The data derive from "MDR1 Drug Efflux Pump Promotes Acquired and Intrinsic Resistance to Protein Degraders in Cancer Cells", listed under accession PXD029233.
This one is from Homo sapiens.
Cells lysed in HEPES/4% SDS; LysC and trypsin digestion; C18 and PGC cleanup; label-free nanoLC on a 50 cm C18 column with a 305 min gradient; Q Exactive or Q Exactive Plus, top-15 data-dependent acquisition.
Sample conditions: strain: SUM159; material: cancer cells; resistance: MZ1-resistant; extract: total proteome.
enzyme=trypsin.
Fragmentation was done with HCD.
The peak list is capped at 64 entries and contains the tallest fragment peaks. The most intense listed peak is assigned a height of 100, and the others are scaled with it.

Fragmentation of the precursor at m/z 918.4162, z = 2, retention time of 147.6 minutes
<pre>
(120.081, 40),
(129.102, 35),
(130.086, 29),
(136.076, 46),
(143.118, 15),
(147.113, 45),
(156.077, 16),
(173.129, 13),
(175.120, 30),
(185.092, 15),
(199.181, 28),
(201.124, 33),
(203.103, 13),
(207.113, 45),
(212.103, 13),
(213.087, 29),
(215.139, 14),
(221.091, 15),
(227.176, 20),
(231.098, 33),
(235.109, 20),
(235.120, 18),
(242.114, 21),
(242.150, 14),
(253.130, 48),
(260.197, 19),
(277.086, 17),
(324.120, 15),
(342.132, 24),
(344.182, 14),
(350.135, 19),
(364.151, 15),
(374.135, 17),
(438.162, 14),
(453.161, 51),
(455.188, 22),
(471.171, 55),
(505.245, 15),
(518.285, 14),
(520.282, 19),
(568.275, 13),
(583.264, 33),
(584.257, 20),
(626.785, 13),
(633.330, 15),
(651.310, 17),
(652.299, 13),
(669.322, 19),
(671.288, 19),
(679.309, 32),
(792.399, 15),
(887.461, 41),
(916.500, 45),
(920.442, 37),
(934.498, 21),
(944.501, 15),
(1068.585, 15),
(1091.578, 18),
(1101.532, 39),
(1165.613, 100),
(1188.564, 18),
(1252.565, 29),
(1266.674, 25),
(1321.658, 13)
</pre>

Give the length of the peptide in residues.
It contains 16 residues.

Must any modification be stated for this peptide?
Yes. Reportable: cyclisation to pyroglutamate on the N-terminus and oxidation on M9.

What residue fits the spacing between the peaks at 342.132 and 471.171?
Measured gap 129.039 versus residue mass 129.043: a match to glutamate (E).

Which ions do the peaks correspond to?
y(1) +R at 175.120 | y(4) +GSW at 505.245 | y(6) +SS at 679.309 | y(7) +I at 792.399 | y(10)++ +PEM[+15.9949] at 583.264 | y(11) +S at 1252.565 | y(11)++ at 626.785 | b(3) +[-17.0265]-QET at 342.132 | b(4) +E at 471.171 | b(5) +L at 584.257 | b(6) +S at 671.288 | y(10)-CH4SO at 1101.532 | y(11)-CH4SO at 1188.564 | b(3)-H2O at 324.120 | b(4)-H2O at 453.161 | a(2) at 213.087 | int(TEL) at 344.182 | int(PEM[+15.9949]) at 374.135

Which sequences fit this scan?
[-17.0265]-QETELSPEM[+15.9949]ISSGSWR (high)
Likely interfering peptide: DGPNALTPPPTTPEWIK, 2+, precursor 917.48. Ions: y(1) at 147.113 | y(2) at 260.197 | b(5) at 455.188 | b(6) at 568.275 | b(7) at 669.322 | y(11) at 1266.674